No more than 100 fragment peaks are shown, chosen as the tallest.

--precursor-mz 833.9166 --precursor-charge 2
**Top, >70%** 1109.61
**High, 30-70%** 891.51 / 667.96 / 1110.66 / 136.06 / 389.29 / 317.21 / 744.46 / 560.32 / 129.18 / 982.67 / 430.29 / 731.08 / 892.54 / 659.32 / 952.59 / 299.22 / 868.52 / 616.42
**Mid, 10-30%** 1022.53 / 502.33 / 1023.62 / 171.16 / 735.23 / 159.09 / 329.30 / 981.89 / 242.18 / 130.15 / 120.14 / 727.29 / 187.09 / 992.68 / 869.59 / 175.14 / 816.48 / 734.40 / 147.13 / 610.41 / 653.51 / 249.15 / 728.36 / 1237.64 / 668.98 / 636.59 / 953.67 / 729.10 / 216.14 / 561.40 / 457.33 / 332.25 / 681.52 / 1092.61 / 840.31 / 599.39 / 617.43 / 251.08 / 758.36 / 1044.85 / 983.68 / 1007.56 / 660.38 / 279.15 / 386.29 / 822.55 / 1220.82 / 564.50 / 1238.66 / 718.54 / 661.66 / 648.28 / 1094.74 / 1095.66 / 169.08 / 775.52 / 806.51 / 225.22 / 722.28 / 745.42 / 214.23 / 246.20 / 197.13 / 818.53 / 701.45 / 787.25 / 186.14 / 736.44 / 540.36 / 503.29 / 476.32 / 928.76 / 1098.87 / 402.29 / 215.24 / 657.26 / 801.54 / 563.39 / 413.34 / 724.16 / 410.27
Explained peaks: y1 147.13, y3 332.25, y4 389.29, y5 502.33, y6 616.42, y7 744.46, y8 891.51, y9 1022.53, y10 1109.61, y11 1237.64, b3 317.21, b4 430.29, y1-H2O 129.18, y6-NH3 599.39, y10-NH3 1092.61, b2-H2O 171.16, b3-H2O 299.22, b4-NH3 413.34, b5-H2O 540.36, b7-H2O 758.36, a4 402.29, imm F 120.14, y7 M+1 745.42, y8 M+1 892.54, y10 M+1 1110.66, y11 M+1 1238.66
Possible identities:
1. TSQLQSMFQNLGGQK 99%
Chemical formula: C70H115N21O24S
Precursor error: +2.5 ppm
Share of listed intensity explained: 36%
Bond coverage: 11 of 14
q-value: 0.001
Measured neutral mass: 1665.819 Da
Peptide ends: one end was not made by the enzyme
Residues the ladder does not order: T1-Q3, G13-Q14

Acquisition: Proteins were subjected to digestion with trypsin. For these measurements the instrument was Orbitrap Fusion and fragmentation was done by HCD. Fragment m/z values are accurate only to about 0.5.